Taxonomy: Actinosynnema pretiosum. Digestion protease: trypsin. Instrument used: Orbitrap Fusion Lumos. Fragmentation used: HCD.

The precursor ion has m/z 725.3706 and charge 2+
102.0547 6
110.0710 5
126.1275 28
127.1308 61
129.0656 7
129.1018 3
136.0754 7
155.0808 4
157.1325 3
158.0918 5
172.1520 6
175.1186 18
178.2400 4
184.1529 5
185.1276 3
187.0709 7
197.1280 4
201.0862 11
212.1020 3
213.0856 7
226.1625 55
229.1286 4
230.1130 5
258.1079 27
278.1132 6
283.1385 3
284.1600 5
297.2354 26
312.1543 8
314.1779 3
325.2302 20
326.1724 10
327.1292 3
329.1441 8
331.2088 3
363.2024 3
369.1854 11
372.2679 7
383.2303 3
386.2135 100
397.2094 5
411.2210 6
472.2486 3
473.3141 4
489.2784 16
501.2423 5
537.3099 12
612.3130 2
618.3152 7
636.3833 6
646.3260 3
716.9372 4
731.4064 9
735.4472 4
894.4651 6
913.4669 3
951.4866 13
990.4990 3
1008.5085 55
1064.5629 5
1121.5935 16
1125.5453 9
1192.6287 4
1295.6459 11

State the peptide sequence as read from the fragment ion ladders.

The 2+ precursor at m/z 725.3706 corresponds to a neutral mass of 1448.727 Da.

y ladder, starting at 19.018 for water plus a proton, read from the C-terminus:
y1 175.1186: +156.1008 = R
y? 331.2088: +156.0902 = a gap that could be R, or G + V
y? 489.2784: +158.0696 = a gap that could be A + S, or G + T
y? 618.3152: +129.0368 = E
y? 731.4064: +113.0912 = L/I
y? 894.4651: +163.0587 = Y
y? 951.4866: +57.0215 = G
y? 1008.5085: +57.0219 = G
y? 1121.5935: +113.0850 = L/I
y? 1192.6287: +71.0352 = A
Subtract the last y ion from the whole peptide (MH+): 257.11 = a gap that could be A + W, or E + Q

Start at 1.007 (a proton) and follow the b series from the N-terminus:
b? 129.0656: +128.0583 = a gap that could be Q, or A + G
b? 258.1079: +129.0423 = E
b? 329.1441: +71.0362 = A

Putting the steps together: <128.0583>EALGGYLE<158.0696><156.0902>R. This is not a full sequence. Read L as L or I.

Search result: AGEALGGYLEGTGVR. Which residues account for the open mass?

128.0583: AG, 128.059 by calculation
158.0696: GT, 158.069 by calculation
156.0902: GV, 156.090 by calculation
The whole peptide comes to 1448.726 Da, against 1448.727 measured.

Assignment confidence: high
Marked peaks: {"1008.5085": "y10", "258.1079": "b3", "175.1186": "y1", "489.2784": "y5", "1121.5935": "y11", "951.4866": "y9", "731.4064": "y7", "329.1441": "b4", "618.3152": "y6", "129.0656": "b2", "136.0754": "Imm-Y", "278.1132": "int GGY", "102.0547": "Imm-E", "894.4651": "y8", "158.0918": "y1-NH3", "230.1130": "a3", "1192.6287": "y12", "331.2088": "y3", "314.1779": "y3-NH3", "472.2486": "y5-NH3", "990.4990": "y10-H2O"}